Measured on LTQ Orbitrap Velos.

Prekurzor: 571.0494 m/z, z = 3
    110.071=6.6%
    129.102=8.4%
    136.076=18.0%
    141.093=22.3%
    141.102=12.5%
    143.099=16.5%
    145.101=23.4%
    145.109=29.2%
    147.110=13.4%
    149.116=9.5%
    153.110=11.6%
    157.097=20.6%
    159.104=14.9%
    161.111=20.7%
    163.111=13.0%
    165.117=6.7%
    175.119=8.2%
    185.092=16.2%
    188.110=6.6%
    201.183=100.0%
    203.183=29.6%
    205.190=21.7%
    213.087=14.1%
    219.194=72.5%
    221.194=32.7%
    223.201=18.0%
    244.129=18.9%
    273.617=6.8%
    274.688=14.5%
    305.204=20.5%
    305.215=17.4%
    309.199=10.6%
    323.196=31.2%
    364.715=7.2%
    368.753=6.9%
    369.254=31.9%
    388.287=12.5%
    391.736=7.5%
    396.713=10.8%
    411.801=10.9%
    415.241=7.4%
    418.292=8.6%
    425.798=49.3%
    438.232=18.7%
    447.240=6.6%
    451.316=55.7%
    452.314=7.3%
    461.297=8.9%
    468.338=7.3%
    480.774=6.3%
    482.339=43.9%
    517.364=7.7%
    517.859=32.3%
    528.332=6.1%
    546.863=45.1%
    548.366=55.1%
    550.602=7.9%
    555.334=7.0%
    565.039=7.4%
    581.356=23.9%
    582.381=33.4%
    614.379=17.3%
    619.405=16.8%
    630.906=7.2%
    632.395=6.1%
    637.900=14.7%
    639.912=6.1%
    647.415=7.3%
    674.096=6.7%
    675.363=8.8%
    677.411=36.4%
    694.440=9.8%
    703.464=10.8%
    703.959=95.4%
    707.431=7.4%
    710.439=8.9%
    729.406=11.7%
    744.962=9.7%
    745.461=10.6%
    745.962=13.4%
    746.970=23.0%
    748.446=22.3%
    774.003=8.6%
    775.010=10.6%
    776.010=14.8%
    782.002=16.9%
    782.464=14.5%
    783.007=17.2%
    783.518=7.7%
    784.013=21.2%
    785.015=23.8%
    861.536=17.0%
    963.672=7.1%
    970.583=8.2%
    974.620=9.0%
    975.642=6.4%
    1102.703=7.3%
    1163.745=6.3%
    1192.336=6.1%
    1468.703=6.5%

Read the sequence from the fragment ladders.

The precursor ion (m/z 571.0494, charge 3+) has a neutral mass of 1710.126 Da.

From a start of water plus a proton (19.018), the y ions read from the C-terminal end:
y1 451.316: +432.298 = K(+304.21)
y2 548.366: +97.050 = P
y3 619.405: +71.039 = A
y4 748.446: +129.041 = E
y5 861.536: +113.090 = L/I
y6 974.620: +113.084 = L/I
The whole peptide (MH+) lies 736.51 above the last y ion, matching K(+304.21) with the terminal +304.21

With a proton (1.007) as the starting point, the b ladder from the N-terminus reads:
b ion 963.672: +962.665 = a gap that this step does not resolve
b ion 1163.745: +200.073 = a gap consistent with A + E
Subtract the last b ion from the whole peptide (MH+, less water): 529.38 = a gap that this step does not resolve

(+304.21)-K(+304.21)LLEAPK(+304.21), calculated mass 1710.117 Da, is the peptide that was matched. Note that the steps do not separate L from I.

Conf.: 0.99
Peak identities: 451.316 y1; 548.366 y2; 425.798 b2^2+; 546.863 b4^2+; 482.339 b3^2+; 582.381 b5^2+; 369.254 b1^2+; 748.446 y4; 305.215 whole tag; 861.536 y5; 619.405 y3; 274.688 y2^2+; 974.620 y6; 565.039 precursor-H2O^3+; 452.314 y1 isotope; 630.906 b6^2+; 963.672 b3; 1163.745 b5